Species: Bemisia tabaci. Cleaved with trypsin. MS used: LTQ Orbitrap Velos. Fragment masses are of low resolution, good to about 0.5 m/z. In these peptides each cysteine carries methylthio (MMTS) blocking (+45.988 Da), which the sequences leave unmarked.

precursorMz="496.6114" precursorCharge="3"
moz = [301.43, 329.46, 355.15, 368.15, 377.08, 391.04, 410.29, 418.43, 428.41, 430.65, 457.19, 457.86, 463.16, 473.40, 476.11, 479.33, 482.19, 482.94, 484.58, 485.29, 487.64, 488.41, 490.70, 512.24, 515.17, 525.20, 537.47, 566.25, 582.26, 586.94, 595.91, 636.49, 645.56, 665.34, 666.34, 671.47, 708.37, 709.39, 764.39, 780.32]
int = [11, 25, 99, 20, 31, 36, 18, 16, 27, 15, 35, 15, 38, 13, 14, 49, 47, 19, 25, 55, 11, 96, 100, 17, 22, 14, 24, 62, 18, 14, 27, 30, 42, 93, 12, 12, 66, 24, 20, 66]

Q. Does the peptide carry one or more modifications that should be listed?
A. The answer is no.

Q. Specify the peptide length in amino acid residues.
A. The peptide has 14 residues.

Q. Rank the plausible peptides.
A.
#1 TPVVQGPTPVVHEK (99%)

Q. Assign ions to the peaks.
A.
512.24 y4
708.37 y6
482.19 y9^2
595.91 y11^2
645.56 y12^2
463.16 y13^3
525.20 b5
582.26 b6
780.32 b8
391.04 b8^2
671.47 b13^2
490.70 prec-H2O^3
709.39 y6 isotope

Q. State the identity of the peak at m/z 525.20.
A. The ion b5 gives the peak at m/z 525.20; it corresponds to the first 5 residues (TPVVQ), charge 1+.

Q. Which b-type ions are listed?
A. b5, b6, b8 and b13.

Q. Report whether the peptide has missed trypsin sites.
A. Zero.